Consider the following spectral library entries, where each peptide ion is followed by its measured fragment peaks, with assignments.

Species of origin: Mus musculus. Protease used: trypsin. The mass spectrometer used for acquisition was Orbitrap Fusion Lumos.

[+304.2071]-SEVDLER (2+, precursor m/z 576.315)
112.087 2.8 imm R-NH3
115.086 1.5
116.070 3.9
157.108 1.3 y1-H2O+
158.092 8.2 y1-NH3+
175.119 66.9 y1+
201.123 2.3 internal EV-CO
215.102 1.2 internal VD
215.139 2.2 internal LE-CO
226.118 1.2
229.118 1.9 internal EV
230.170 7.5
232.177 2.5
243.134 4.3 internal LE
252.097 1.7
269.124 6.7
284.185 1.1
287.134 8.5 y2-NH3+
304.161 5.5 y2+
305.214 5.3 tag ion
344.145 2.2 internal EVD
358.161 1.6 internal DLE
382.208 4.1
392.246 7.7 b1+
400.219 5.0 y3-NH3+
417.245 100.0 y3+
451.319 2.7
457.229 1.2 internal EVDL
493.294 2.3 a2+
497.234 1.4
505.294 1.5
512.318 3.2
515.246 5.1 y4-NH3+
521.289 18.7 b2+
532.272 5.5 y4+
548.373 4.4
592.362 3.2 a3+
604.361 2.6
620.357 11.9 b3+
631.341 17.2 y5+
637.385 1.7
717.373 2.5 b4-H2O+
735.384 89.1 b4+
760.382 3.6 y6+
820.475 2.5 a5+
822.393 1.3
847.413 4.1
848.468 16.6 b5+
901.423 1.4
904.437 3.4
919.446 3.3
922.458 8.1
930.462 1.7
936.468 1.3
949.508 2.5
961.462 1.9
972.476 1.7
973.462 12.2
977.494 18.0
990.486 48.0
992.583 2.2
1019.481 5.4
1087.583 3.7
1133.611 4.4
Estimated probability: 99%

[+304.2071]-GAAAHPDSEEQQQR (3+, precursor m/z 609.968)
110.071 60.9 imm H
154.087 10.7
171.112 4.7
175.118 11.7 y1+
181.108 2.4
185.092 4.8 internal PD-CO
213.086 5.9 internal PD
230.170 3.1
235.118 3.0 internal HP
239.094 5.0
263.168 13.3
285.009 2.8
289.146 2.9
299.062 2.7
300.119 3.2 internal PDS
303.178 3.7 y2+
305.214 5.0 tag ion
321.238 2.3
322.240 63.7
334.712 2.5
342.708 7.6
347.217 6.5
348.220 87.4
355.069 19.5
356.706 9.9 b5++
362.234 4.3 b1+
414.208 2.3 y3-NH3+
418.995 3.1
431.235 4.6 y3+
433.273 7.3 b2+
462.746 7.0 b7++
471.778 2.3
476.313 4.3 a3+
504.309 42.9 b3+
505.239 2.3
517.764 3.5
540.672 2.3
545.791 2.5
547.352 10.6 a4+
549.744 4.0 y9-H2O++
557.284 2.3
559.294 11.1 y4+
575.346 97.0 b4+
577.867 3.6
578.288 8.4
618.272 2.2 y10-H2O++
684.411 15.2 a5+
688.336 13.5 y5+
712.406 14.9 b5+
817.379 5.4 y6+
837.388 5.8
904.410 34.4 y7+
1002.413 3.7 y8-NH3+
1019.436 30.8 y8+
1059.450 4.0
1061.460 3.0
1064.599 3.0
1098.486 5.2 y9-H2O+
1116.489 100.0 y9+
1200.683 2.9
1253.550 5.9 y10+
1269.603 2.5 b10+
1667.747 5.3
1762.825 2.4
Estimated probability: 99%

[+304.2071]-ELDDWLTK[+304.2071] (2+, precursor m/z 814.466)
110.071 3.2
113.052 1.7
113.368 1.7
114.627 1.8
145.097 14.1
149.204 2.6
149.223 3.3
149.232 3.2
167.625 2.4
173.091 58.6
185.128 4.6
185.164 7.9
211.144 2.6
213.159 10.3
221.868 2.3
230.169 19.2
233.180 8.4
240.724 2.7
241.154 14.6
286.175 51.8
323.223 3.6
388.287 7.2
434.256 12.2 b1+
443.767 2.8
450.317 3.2
451.319 100.0 y1+
476.605 3.1
528.206 3.0
547.339 4.2 b2+
550.387 43.4
552.366 15.7 y2+
579.331 3.5
598.390 4.3
609.420 17.2
662.369 9.2 b3+
663.474 7.7
665.452 9.5 y3+
720.491 21.4
777.393 18.9 b4+
796.128 3.6
807.525 8.1
830.472 4.1
849.484 3.7
851.531 13.3 y4+
864.544 12.5
935.478 3.7 a5+
963.471 12.5 b5+
966.557 4.2 y5+
979.590 9.7
1061.625 4.3
1076.561 8.0 b6+
1081.582 4.9 y6+
1093.613 3.4
1177.603 4.1 b7+
1194.656 3.9 y7+
1226.590 4.6
1243.613 15.6
1466.770 4.8
1467.781 13.1
1471.810 6.2
Estimated probability: 99%

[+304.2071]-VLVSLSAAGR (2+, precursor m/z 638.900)
110.071 12.9
112.087 3.8 imm R-NH3
120.081 4.0
141.105 2.1
158.092 6.9 y1-NH3+
175.118 23.5 y1+
190.052 4.2
201.122 2.0 internal SL
215.113 7.0 y2-NH3+
230.169 14.3
232.140 3.9 y2+
232.176 2.4
270.144 5.1
272.171 2.0
286.150 6.5 y3-NH3+
303.177 3.9 y3+
305.214 14.1 tag ion
321.209 2.0
323.224 8.4
341.181 2.4
343.231 2.9
352.236 3.3
357.187 3.1 y4-NH3+
360.229 2.4
374.214 3.9 y4+
376.255 2.3
376.287 16.1 a1+
385.255 5.5
399.773 2.3
404.282 39.2 b1+
430.230 2.0
444.219 2.2 y5-NH3+
451.319 6.5
461.246 4.7 y5+
475.319 3.1
517.366 20.3 b2+
537.349 7.0
574.329 4.6 y6+
588.438 2.0 a3+
616.435 20.7 b3+
661.362 16.5 y7+
685.456 8.6 b4-H2O+
703.467 18.9 b4+
760.431 13.5 y8+
798.540 3.8 b5-H2O+
816.550 5.1 b5+
830.456 3.4
855.505 2.5 y9-H2O+
873.514 39.7 y9+
885.571 17.8 b6-H2O+
903.581 10.3 b6+
956.609 4.1 b7-H2O+
972.582 9.1
974.619 3.6 b7+
1029.609 3.1
1044.617 4.6
1047.627 15.6
1086.642 3.0
1098.635 8.0
1115.654 48.2
1116.655 100.0
1144.648 5.7
1246.780 2.0
1258.781 5.0
Estimated probability: 99%

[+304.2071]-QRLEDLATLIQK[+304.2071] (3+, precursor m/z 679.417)
110.071 20.4
120.081 7.7
155.081 17.4
175.119 13.0
199.180 6.5
230.170 28.9
239.106 6.1
242.150 7.2 internal IQ
254.150 15.8
305.214 23.5 tag ion
319.193 5.5
323.225 10.1
367.234 9.0
388.288 11.1
425.261 5.7
437.776 5.0
451.320 99.7 y1+
465.257 5.6 b5-NH3++
548.372 7.9
561.368 20.9 y2-H2O+
562.353 27.1 y2-NH3+
579.378 93.7 y2+
606.356 6.0
653.291 7.7
672.895 28.4 b9++
685.429 6.6 b3-NH3+
692.463 41.3 y3+
752.356 6.2
789.401 5.7
805.548 12.2 y4+
831.499 8.8 b4+
880.416 22.7
906.592 9.7 y5+
929.503 18.5 b5-NH3+
930.049 5.1
946.528 100.0 b5+
956.060 5.1
993.499 23.5
1059.604 9.1
1059.614 9.6 b6+
1090.718 10.4 y7+
1102.661 10.2 a7+
1106.584 19.0
1130.649 33.3 b7+
1171.649 5.8
1187.674 32.5
1203.699 23.5 a8+
1205.671 5.0
1213.686 45.6 b8-H2O+
1231.698 71.0 b8+
1262.675 14.2
1316.786 22.4 y9-H2O+
1326.771 16.2 b9-H2O+
1344.777 14.2 b9+
1429.865 9.5 y10-H2O+
1457.866 16.7 b10+
1586.926 19.8
1604.940 7.6
1714.975 7.5
1715.957 6.8
1808.070 6.8
1864.099 11.0
1876.104 21.6
2018.172 58.5
Estimated probability: 99%